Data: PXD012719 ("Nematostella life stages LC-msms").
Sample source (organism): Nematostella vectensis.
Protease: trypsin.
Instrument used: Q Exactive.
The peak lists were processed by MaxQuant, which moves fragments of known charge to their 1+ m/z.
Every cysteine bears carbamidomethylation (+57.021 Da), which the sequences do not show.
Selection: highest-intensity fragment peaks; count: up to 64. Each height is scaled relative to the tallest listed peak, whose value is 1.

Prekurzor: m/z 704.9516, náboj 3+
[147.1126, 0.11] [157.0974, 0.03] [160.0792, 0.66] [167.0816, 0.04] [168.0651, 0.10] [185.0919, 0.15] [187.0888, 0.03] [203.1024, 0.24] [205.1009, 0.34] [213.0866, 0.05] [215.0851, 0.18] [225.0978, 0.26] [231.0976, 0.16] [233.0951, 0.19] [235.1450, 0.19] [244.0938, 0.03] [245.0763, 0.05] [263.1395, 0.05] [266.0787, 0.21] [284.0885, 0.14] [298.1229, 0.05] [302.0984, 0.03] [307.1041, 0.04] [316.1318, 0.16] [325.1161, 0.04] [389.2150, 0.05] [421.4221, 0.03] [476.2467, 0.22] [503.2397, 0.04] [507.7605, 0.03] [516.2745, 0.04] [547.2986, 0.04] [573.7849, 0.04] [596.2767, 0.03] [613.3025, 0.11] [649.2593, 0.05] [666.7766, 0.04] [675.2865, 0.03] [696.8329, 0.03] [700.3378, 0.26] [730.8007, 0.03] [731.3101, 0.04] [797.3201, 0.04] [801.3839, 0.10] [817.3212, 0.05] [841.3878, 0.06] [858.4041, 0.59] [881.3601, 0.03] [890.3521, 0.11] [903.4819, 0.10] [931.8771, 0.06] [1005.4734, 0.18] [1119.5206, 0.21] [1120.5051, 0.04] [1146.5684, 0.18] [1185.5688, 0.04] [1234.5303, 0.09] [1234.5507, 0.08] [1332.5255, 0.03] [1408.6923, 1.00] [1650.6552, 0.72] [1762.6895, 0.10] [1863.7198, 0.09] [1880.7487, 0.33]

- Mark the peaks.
  147.1126 -> y1 +K | 389.2150 -> y3 +NQ | 476.2467 -> y4 +S | 613.3025 -> y5 +H | 700.3378 -> y6 +S | 801.3839 -> y7 +T | 858.4041 -> y8 +G | 1005.4734 -> y9 +F | 503.2397 -> y9 2+ | 1119.5206 -> y10 +N | 1234.5507 -> y11 +D | 675.2865 -> y12 2+ +D | 797.3201 -> y14 2+ +DE | 1650.6552 -> y15 +G | 890.3521 -> y16 2+ +E | 1880.7487 -> y17 +T | 233.0951 -> b2 +MT | 596.2767 -> y5-NH3 | 841.3878 -> y8-NH3 | 1332.5255 -> y12-NH3 | 666.7766 -> y12-NH3 2+ | 730.8007 -> y13-H2O 2+ | 817.3212 -> y15-NH3 2+ | 1762.6895 -> y16-NH3 | 881.3601 -> y16-H2O 2+ | 1863.7198 -> y17-NH3 | 931.8771 -> y17-H2O 2+ | 215.0851 -> b2-H2O | 316.1318 -> b3-H2O | 205.1009 -> a2 | 185.0919 -> internal TT-H2O | 203.1024 -> internal TT | 213.0866 -> internal TE-H2O | 225.0978 -> internal SH | 231.0976 -> internal TE | 245.0763 -> internal DE | 284.0885 -> internal EGD-H2O | 302.0984 -> internal EGD

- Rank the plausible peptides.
  MTTEGDEDDNFGTSHSNQK, confident, 99%

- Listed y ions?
  y1, y3, y4, y5, y6, y7, y8, y9, y10, y11, y12, y14, y15, y16 and y17.

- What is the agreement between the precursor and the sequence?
  The m/z calculates to 704.9519, so the error is -0.4 ppm.